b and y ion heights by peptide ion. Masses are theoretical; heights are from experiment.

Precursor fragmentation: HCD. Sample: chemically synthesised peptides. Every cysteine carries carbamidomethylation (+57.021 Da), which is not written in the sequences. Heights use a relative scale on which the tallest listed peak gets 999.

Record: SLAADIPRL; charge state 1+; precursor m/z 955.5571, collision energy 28
272.160	21	b3
343.198	17	b4
385.256	301	y3
458.225	110	b5
498.340	999	y4
571.309	58	b6
613.367	31	y5
684.404	16	y6
824.462	114	b8

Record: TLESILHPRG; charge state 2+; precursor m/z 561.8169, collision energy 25
215.139	683	b2
232.140	23	y2
290.172	15	y5^2
329.193	678	y3
344.182	188	b3
346.714	16	y6^2
390.230	168	y7^2
431.214	170	b4
446.250	76	b8^2
454.751	607	y8^2
466.252	759	y4
511.293	178	y9^2
524.301	27	b9^2
544.298	144	b5
579.336	885	y5
657.382	77	b6
692.420	258	y6
779.452	676	y7
794.441	233	b7
891.493	35	b8
908.495	999	y8
1021.579	21	y9

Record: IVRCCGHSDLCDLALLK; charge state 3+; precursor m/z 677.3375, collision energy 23
147.113	143	y1
260.197	132	y2
373.281	30	y3
442.205	337	b7^2
485.721	180	b8^2
543.234	228	b9^2
557.402	112	y5
574.305	19	y10^2
599.776	111	b10^2
671.345	999	y12^2
737.305	272	b12^2
793.847	121	b13^2
829.366	426	b14^2
832.460	36	y7
883.403	29	b7
885.908	353	b15^2
909.426	96	y15^2
942.450	133	b16^2
945.544	79	y8
1060.571	100	y9
1147.603	109	y10

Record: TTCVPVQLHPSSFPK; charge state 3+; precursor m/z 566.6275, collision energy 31
147.113	210	y1
203.103	221	b2
244.166	266	y2
363.133	50	b3
520.780	103	y9^2
565.298	102	y5
567.292	944	b10^2
570.314	53	y10^2
618.840	999	y11^2
654.324	66	b12^2
662.351	307	y6
668.375	181	y12^2
748.390	104	y13^2
799.410	128	y7
912.494	65	y8
1040.552	65	y9
1236.674	139	y11

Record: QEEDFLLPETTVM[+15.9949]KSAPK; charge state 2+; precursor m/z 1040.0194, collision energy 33
244.166	238	y2
258.108	214	b2
387.151	141	b3
502.178	204	b4
530.330	141	y5
649.246	183	b5
677.365	97	y6
762.330	191	b6
875.415	108	b7
1204.624	999	y11
1317.708	258	y12